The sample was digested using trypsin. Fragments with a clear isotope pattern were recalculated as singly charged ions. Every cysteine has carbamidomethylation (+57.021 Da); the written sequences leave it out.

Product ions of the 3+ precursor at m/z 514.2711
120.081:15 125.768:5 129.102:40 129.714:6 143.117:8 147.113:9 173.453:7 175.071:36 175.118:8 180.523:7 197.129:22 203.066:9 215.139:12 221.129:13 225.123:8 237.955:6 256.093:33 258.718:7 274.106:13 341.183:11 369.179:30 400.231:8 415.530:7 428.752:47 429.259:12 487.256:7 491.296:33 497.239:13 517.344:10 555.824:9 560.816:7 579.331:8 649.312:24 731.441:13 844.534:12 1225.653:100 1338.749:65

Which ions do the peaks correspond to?
129.102: y1-H2O; 147.113: y1; 175.071: a2; 197.129: internal LT-H2O; 203.066: b2; 215.139: internal LT; 491.296: y8^2; 517.344: y4; 555.824: y9^2; 731.441: y6; 844.534: y7; 1225.653: y10; 1338.749: y11

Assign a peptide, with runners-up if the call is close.
DSLDEHLDVLTRK (0.99)

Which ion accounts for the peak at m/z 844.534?
m/z 844.534 represents y7, namely the last 7 residues (LDVLTRK), charge 1+.

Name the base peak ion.
mz=1225.653; ion=y10; description=the last 10 residues (DEHLDVLTRK), charge 1+